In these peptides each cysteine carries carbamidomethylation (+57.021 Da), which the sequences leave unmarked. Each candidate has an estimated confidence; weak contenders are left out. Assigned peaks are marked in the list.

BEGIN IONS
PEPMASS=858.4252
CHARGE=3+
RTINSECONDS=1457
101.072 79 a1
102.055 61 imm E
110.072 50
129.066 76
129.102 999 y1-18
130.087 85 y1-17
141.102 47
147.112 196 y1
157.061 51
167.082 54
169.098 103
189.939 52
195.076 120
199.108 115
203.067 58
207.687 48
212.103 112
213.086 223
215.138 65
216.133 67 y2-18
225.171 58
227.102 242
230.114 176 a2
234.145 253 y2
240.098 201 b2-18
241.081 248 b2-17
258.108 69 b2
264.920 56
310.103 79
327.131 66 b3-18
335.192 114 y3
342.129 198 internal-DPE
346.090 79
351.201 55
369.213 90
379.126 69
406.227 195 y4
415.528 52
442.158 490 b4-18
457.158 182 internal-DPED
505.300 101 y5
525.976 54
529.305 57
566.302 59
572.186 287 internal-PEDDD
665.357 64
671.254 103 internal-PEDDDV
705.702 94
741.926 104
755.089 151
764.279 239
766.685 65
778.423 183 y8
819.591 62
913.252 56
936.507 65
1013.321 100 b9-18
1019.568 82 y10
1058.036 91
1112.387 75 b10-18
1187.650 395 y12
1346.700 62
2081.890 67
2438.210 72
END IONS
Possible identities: {"QESDPEDDDVKKPALQSSVVATSK": "very likely"}
Elemental formula: C107H177N29O44
Error: +1.3 ppm
Protein: Pinin (PNN, Q9H307)
Taxon: Homo sapiens
Precursor neutral mass: 2572.254 Da
Residues the ladder does not order: Q1-E2, S3-K12, P13-A14, L15-Q16, S17-V19

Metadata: Sample origin: Homo sapiens. Experimental condition: strain: primary human umbilical vein endothelial cells (HUVEC); material: cells; extract: nuclear protein fraction; treatment: untreated control; method: Q Exactive, data-dependent label-free. Digestion was done with trypsin. Fragmentation | HCD.